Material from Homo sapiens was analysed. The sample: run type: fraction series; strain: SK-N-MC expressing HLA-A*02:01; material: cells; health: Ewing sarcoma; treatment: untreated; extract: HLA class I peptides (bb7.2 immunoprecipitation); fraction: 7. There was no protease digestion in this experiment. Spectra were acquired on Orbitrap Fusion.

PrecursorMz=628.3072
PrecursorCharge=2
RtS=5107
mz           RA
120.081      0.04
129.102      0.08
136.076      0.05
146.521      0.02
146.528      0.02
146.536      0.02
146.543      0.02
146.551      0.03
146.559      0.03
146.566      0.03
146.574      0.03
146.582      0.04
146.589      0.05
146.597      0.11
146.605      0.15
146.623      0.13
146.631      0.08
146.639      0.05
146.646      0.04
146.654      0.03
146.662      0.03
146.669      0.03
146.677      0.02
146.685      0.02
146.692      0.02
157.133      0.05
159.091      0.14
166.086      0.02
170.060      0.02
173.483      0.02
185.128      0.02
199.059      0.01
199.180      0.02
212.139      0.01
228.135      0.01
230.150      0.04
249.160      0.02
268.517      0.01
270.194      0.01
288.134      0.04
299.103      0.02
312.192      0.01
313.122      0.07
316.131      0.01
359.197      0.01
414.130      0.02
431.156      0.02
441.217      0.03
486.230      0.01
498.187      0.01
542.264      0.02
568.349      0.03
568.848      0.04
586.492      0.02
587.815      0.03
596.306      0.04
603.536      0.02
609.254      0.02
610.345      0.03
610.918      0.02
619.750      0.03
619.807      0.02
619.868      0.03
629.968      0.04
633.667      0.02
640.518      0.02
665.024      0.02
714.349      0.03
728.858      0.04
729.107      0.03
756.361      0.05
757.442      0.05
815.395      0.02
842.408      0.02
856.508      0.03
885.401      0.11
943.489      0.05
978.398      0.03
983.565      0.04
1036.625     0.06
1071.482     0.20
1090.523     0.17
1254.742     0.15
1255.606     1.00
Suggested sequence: ALWEDVTKM[Oxidation]F (very high)
Organism: Homo sapiens; Residues the ladder does not order: A1-L2, D5-V6
Fragment matches: 120.081 = immonium F | 157.133 = a2 | 159.091 = immonium W | 166.086 = y1 | 185.128 = b2 | 313.122 = y2 | 431.156 = internal WED | 441.217 = y3 | 542.264 = y4 | 596.306 = precursor-CH4SO++ | 714.349 = b6 | 756.361 = y6 | 815.395 = b7 | 885.401 = y7 | 943.489 = b8 | 1071.482 = y8 | 1090.523 = b9 | 1255.606 = precursor